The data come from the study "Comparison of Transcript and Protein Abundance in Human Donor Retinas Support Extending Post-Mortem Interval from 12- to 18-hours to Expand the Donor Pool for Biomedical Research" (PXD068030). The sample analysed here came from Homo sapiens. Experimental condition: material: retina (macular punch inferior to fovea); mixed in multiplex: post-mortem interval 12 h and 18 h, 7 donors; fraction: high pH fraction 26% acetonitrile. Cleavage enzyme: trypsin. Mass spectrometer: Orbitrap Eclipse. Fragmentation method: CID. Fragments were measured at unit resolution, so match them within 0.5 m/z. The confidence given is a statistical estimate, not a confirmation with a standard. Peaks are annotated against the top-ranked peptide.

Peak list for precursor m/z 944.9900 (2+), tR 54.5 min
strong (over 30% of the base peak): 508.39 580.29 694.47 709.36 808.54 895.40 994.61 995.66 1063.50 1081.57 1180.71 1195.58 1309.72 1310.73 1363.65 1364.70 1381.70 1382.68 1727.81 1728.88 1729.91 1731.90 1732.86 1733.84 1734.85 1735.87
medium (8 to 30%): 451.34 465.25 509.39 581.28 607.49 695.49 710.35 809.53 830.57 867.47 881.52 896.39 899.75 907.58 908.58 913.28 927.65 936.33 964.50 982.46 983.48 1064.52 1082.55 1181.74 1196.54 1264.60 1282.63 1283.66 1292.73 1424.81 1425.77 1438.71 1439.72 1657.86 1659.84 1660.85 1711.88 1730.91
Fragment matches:
451.34  y1
508.39  y2
607.49  y3
694.47  y4
808.54  y5
907.58  y6
994.61  y7
1180.71  y8
1309.72  y9
1424.81  y10
465.25  b1
580.29  b2
709.36  b3
895.40  b4
982.46  b5
1081.57  b6
1195.58  b7
1282.63  b8
1381.70  b9
1438.71  b10
1292.73  y9-NH3
964.50  b5-H2O
1063.50  b6-H2O
1264.60  b8-H2O
1363.65  b9-H2O
1364.70  b9-NH3
867.47  a4
936.33  precursor-H2O^2
509.39  y2 iso1
581.28  b2 iso1
695.49  y4 iso1
710.35  b3 iso1
809.53  y5 iso1
896.39  b4 iso1
908.58  y6 iso1
983.48  b5 iso1
995.66  y7 iso1
1064.52  b6-H2O iso1
1082.55  b6 iso1
1181.74  y8 iso1
1196.54  b7 iso1
1283.66  b8 iso1
1310.73  y9 iso1
1382.68  b9 iso1
1425.77  y10 iso1
1439.72  b10 iso1
Putative peptide: [+304.2071]-C[+57.0215]DEWSVNSVGK[+304.2071] [confident, 99%]
Modifications: a TMTpro tag on the N-terminus, carbamidomethylation on C1 and a TMTpro tag on K11
Chemical formula: C69[13C]14H131N17[15N]4O26S
Bonds covered: 10 of 10
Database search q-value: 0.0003
From protein: Serotransferrin (TF, P02787)
Protein's organism: Homo sapiens